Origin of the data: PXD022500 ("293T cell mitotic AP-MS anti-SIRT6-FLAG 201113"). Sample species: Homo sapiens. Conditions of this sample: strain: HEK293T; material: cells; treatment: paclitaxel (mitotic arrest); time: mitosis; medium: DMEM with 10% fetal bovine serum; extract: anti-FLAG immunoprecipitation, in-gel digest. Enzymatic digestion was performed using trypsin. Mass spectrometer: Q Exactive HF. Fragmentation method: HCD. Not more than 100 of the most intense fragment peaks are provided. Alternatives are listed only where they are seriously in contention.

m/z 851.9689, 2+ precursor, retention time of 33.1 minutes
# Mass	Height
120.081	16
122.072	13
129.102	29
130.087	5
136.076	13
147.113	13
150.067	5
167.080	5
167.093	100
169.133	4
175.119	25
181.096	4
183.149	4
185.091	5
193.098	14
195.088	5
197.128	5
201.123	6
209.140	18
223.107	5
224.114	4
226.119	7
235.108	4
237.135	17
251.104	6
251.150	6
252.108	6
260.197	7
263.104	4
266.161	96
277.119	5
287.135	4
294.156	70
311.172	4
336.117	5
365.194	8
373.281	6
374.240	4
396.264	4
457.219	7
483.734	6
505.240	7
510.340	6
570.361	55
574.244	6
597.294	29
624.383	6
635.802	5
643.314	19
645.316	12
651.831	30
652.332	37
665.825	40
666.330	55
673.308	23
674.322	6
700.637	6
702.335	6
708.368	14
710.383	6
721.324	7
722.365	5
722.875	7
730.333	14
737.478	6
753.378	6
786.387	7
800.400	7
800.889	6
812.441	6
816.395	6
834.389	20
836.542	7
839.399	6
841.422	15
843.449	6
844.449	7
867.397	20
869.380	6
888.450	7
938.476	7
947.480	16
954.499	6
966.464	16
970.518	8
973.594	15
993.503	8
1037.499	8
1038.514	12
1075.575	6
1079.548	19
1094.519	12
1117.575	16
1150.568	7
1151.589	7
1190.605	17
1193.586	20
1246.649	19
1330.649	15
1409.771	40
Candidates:
1) H[Carbamidomethyl]VYC[Carbamidomethyl]LHVINHILK (prob. 0.75)
2) [Carbamidomethyl]-HVYC[Carbamidomethyl]LHVINHILK (prob. 0.10)
3) other (prob. 0.15)
Source protein: U3 small nucleolar RNA-associated protein 25 homolog (UTP25, Q68CQ4) | Location: 308-320 | Neutral mass: 1701.923 Da
Identified fragments (best match): 129.102: y1-18, 130.087: y1-17, 136.076: imm Y, 147.113: y1, 167.093: a1, 209.140: int HV-28, 224.114: int NH-28, 237.135: int HV, 251.150: int LH, 252.108: int NH, 260.197: y2, 266.161: a2, 294.156: b2, 365.194: int INH, 373.281: y3, 457.219: b3, 483.734: b7^2, 510.340: y4, 574.244: int YC[Carbamidomethyl]LH, 597.294: b9^2, 624.383: y5, 665.825: b10^2, 666.330: b10^2 M+1, 702.335: a5, 722.365: b11^2, 730.333: b5, 836.542: y7, 839.399: a6, 843.449: prec-17^2, 867.397: b6, 966.464: b7, 973.594: y8, 1079.548: b8, 1193.586: b9, 1330.649: b10, 1409.771: y11